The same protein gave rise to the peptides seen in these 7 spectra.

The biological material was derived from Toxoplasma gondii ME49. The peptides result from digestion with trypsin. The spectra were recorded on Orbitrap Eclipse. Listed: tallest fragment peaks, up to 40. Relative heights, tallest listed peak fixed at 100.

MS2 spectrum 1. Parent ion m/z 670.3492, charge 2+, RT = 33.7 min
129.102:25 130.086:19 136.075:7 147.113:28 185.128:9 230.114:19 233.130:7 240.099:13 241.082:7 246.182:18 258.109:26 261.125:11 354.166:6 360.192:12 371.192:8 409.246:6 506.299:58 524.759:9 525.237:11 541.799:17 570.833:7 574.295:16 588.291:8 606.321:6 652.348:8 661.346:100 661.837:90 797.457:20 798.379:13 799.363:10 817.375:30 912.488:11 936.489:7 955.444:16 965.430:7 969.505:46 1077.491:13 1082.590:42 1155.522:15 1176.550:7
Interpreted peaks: 147.113 = y1 +K; 246.182 = y2 +V; 409.246 = y3 +Y; 506.299 = y4 +P; 797.457 = y6 +KY; 912.488 = y7 +D; 969.505 = y8 +G; 1082.590 = y9 +L; 541.799 = y9^2; 606.321 = y10^2 +E; 258.109 = b2 +QE; 371.192 = b3 +L; 129.102 = y1-18; 130.086 = y1-17; 240.099 = b2-18; 241.082 = b2-17; 354.166 = b3-17; 817.375 = b7-17; 1077.491 = b9-17; 1176.550 = b10-17; 588.291 = b10-18^2; 230.114 = a2; 661.346 = parent-18^2; 661.837 = parent-17^2; 233.130 = internal YP-28; 261.125 = internal YP; 360.192 = internal PYV; 136.075 = Imm-Y
Top hit: QELGDKYPYVK, probability 0.99

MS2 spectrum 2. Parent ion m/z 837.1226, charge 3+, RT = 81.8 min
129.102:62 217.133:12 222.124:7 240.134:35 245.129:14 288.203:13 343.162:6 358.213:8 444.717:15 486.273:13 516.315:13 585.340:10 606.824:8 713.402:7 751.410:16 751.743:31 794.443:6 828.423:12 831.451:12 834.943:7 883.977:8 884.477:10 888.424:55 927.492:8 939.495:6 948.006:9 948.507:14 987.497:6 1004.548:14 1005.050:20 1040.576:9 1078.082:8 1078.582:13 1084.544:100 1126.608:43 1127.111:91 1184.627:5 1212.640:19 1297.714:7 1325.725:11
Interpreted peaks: 288.203 = y2 +IR; 516.315 = y4 +VE; 888.424 = y7 +PC(cam)D; 444.717 = y7^2; 987.497 = y8 +V; 1084.544 = y9 +P; 1212.640 = y10 +K; 606.824 = y10^2; 1325.725 = y11 +I; 883.977 = y15^2; 948.006 = y16^2 +Q; 1004.548 = y17^2 +L; 1078.082 = y18^2 +F; 1126.608 = y19^2 +P; 751.410 = y19^3; 1184.627 = b10; 1297.714 = b11 +I; 713.402 = b12^2 +K; 939.495 = y16-17^2; 240.134 = b2-18; 831.451 = parent-17^3; 217.133 = internal PF-28; 245.129 = internal PF; 343.162 = internal VQD; 358.213 = internal PFL; 486.273 = internal PFLQ; 585.340 = internal PFLQV; 751.743 = y19^3 isotope; 884.477 = y15^2 isotope; 948.507 = y16^2 isotope; 1005.050 = y17^2 isotope; 1078.582 = y18^2 isotope; 1127.111 = y19^2 isotope
Top hit: EKPFLQVQDVIKPVPC(cam)DVEIR, probability 0.99

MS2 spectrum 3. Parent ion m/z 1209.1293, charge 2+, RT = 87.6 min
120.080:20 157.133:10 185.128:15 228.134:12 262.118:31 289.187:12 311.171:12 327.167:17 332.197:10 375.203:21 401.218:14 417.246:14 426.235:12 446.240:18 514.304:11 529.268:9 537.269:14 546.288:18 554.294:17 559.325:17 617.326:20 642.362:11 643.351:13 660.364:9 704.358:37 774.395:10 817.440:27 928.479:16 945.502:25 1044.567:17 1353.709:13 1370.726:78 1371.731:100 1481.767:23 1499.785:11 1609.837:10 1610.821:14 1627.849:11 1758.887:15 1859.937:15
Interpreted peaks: 289.187 = y3 +AAK; 417.246 = y4 +Q; 546.288 = y5 +E; 617.326 = y6 +A; 704.358 = y7 +S; 817.440 = y8 +L; 945.502 = y9 +Q; 1044.567 = y10 +V; 1370.726 = y13 +PTQ; 185.128 = b2 +AL; 332.197 = b3 +F; 446.240 = b4 +N; 559.325 = b5 +L; 928.479 = y9-17; 1353.709 = y13-17; 1481.767 = y14-17; 642.362 = b6-18; 643.351 = b6-17; 157.133 = a2; 228.134 = internal NL; 262.118 = internal FN; 327.167 = internal QPT; 375.203 = internal LFN; 426.235 = internal PTQV; 554.294 = internal PTQVQ; 120.080 = Imm-F; 1371.731 = y13 isotope
Top hit: ALFNLTMQQPTQVQLSAEQAAK, probability 0.99

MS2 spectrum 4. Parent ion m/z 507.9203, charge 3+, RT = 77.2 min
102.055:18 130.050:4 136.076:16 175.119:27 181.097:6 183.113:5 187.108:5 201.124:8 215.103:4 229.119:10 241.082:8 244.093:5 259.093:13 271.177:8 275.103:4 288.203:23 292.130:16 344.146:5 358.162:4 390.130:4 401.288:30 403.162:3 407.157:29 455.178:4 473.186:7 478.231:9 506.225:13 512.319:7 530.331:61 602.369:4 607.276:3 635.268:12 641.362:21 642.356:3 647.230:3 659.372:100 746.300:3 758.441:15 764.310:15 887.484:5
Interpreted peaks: 175.119 = y1 +R; 288.203 = y2 +I; 401.288 = y3 +I; 530.331 = y4 +E; 659.372 = y5 +E; 758.441 = y6 +V; 887.484 = y7 +E; 292.130 = b2 +YQ; 407.157 = b3 +D; 506.225 = b4 +V; 635.268 = b5 +E; 764.310 = b6 +E; 271.177 = y2-17; 512.319 = y4-18; 641.362 = y5-18; 275.103 = b2-17; 390.130 = b3-17; 746.300 = b6-18; 478.231 = a4; 607.276 = a5; 187.108 = internal DV-28; 201.124 = internal VE-28; 215.103 = internal DV; 229.119 = internal VE; 241.082 = internal EE-18; 244.093 = internal QD; 259.093 = internal EE; 344.146 = internal DVE; 358.162 = internal VEE; 473.186 = internal DVEE; 102.055 = Imm-E; 136.076 = Imm-Y
Top hit: YQDVEEVEEIIR, probability 0.99

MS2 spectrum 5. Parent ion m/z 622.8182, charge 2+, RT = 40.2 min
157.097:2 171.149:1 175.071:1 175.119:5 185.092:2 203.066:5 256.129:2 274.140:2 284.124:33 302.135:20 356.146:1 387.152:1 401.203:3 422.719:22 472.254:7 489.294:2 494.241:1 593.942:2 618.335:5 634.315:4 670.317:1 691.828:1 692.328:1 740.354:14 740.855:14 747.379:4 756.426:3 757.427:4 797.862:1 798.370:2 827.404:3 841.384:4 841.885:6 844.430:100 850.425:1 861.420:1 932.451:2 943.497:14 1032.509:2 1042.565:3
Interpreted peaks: 175.119 = y1 +R; 489.294 = y3 +WK; 618.335 = y4 +E; 747.379 = y5 +E; 844.430 = y6 +P; 422.719 = y6^2; 943.497 = y7 +V; 472.254 = y7^2; 1042.565 = y8 +V; 203.066 = b2 +DS; 302.135 = b3 +V; 401.203 = b4 +V; 827.404 = y6-17; 284.124 = b3-18; 175.071 = a2; 274.140 = a3; 356.146 = internal PEE; 670.317 = internal PEEWK
Top hit: DSVVPEEWKR, probability 0.99

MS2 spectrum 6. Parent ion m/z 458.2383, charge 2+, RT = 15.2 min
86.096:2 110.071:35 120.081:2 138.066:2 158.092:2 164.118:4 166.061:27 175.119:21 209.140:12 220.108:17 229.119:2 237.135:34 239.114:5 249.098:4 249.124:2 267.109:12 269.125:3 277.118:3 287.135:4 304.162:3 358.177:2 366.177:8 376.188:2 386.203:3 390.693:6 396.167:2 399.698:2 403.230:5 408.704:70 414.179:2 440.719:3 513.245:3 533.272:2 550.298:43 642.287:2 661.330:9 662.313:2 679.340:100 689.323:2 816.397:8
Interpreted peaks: 175.119 = y1 +R; 304.162 = y2 +E; 403.230 = y3 +V; 550.298 = y4 +F; 679.340 = y5 +E; 816.397 = y6 +H; 408.704 = y6^2; 237.135 = b2 +VH; 366.177 = b3 +E; 513.245 = b4 +F; 158.092 = y1-17; 287.135 = y2-17; 386.203 = y3-17; 533.272 = y4-17; 661.330 = y5-18; 662.313 = y5-17; 399.698 = y6-18^2; 209.140 = a2; 229.119 = internal VE; 239.114 = internal HE-28; 249.098 = internal HE-18; 249.124 = internal EF-28; 267.109 = internal HE; 277.118 = internal EF; 358.177 = internal EFV-18; 376.188 = internal EFV; 396.167 = internal HEF-18; 414.179 = internal HEF; 110.071 = Imm-H; 120.081 = Imm-F
Top hit: VHEFVER, probability 0.99

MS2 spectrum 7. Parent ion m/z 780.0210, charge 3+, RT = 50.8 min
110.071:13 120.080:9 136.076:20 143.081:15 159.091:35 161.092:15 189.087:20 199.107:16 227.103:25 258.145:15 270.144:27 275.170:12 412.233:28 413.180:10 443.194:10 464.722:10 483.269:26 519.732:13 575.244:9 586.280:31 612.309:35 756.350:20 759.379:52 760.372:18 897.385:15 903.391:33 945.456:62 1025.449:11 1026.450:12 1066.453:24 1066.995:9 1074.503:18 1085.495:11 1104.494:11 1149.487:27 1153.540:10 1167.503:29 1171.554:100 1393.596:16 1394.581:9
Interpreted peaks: 275.170 = y2 +QK; 412.233 = y3 +H; 483.269 = y4 +A; 612.309 = y5 +E; 759.379 = y6 +F; 945.456 = y7 +W; 1074.503 = y8 +E; 1171.554 = y9 +P; 586.280 = y9^2; 189.087 = b2 +ST; 756.350 = b7; 903.391 = b8 +M(ox); 1066.453 = b9 +Y; 1167.503 = b10 +T; 1393.596 = b12 +PE; 258.145 = y2-17; 464.722 = y7-17^2; 1153.540 = y9-18; 270.144 = b3-18; 443.194 = b8-18^2; 1149.487 = b10-18; 575.244 = b10-18^2; 161.092 = a2; 199.107 = internal TP; 227.103 = internal PE; 413.180 = internal PEW; 110.071 = Imm-H; 120.080 = Imm-F; 136.076 = Imm-Y; 159.091 = Imm-W
Top hit: STVTTHEM(ox)YTPEWFEAHQK, probability 0.99

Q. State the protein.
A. Alveolin domain containing intermediate filament IMC1 (ALV1, A0A125YFV7).

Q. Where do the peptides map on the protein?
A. YQDVEEVEEIIR (202-213), DSVVPEEWKR (218-227), EKPFLQVQDVIKPVPCDVEIR (392-412), VHEFVER (413-419), QELGDKYPYVK (450-460), STVTTHEMYTPEWFEAHQK (517-535), ALFNLTMQQPTQVQLSAEQAAK (536-557).

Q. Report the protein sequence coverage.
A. The peptides cover 102 of the 609 residues, i.e. 17%.